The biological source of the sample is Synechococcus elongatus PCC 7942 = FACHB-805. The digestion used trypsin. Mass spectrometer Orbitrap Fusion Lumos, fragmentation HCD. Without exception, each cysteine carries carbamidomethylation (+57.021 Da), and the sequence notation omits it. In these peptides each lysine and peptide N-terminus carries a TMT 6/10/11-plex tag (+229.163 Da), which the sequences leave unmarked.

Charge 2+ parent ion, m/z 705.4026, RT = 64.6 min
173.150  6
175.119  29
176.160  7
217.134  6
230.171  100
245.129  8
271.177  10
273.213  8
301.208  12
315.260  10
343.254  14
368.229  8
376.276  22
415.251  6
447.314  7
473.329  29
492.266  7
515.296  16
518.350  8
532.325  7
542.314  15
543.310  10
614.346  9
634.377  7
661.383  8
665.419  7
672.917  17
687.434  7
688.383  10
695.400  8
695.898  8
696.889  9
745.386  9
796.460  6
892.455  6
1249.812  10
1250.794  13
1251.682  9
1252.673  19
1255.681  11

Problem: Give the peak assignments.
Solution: 376.276 [y1 +K]; 447.314 [y2 +A]; 518.350 [y3 +A]; 665.419 [y4 +F]; 796.460 [y5 +M]; 301.208 [b1 +A]; 415.251 [b2 +N]; 543.310 [b3 +Q]; 614.346 [b4 +A]; 745.386 [b5 +M]; 892.455 [b6 +F]; 273.213 [a1]; 696.889 [prec-NH3^2+]; 230.171 [intact tag]

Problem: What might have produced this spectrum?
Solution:
  ANQAMFAAK 0.99

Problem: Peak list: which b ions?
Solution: b1, b2, b3, b4, b5 and b6.

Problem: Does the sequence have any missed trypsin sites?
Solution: No missed sites.

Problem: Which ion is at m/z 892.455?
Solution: At m/z 892.455 the ion is b6, which denotes the first 6 residues (ANQAMF), charge 1+.

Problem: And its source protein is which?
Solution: Diguanylate cyclase/phosphodiesterase (Synpcc7942_0816, Q31Q21), residues 393 to 401; the same sequence is also encoded elsewhere (other genes: 1).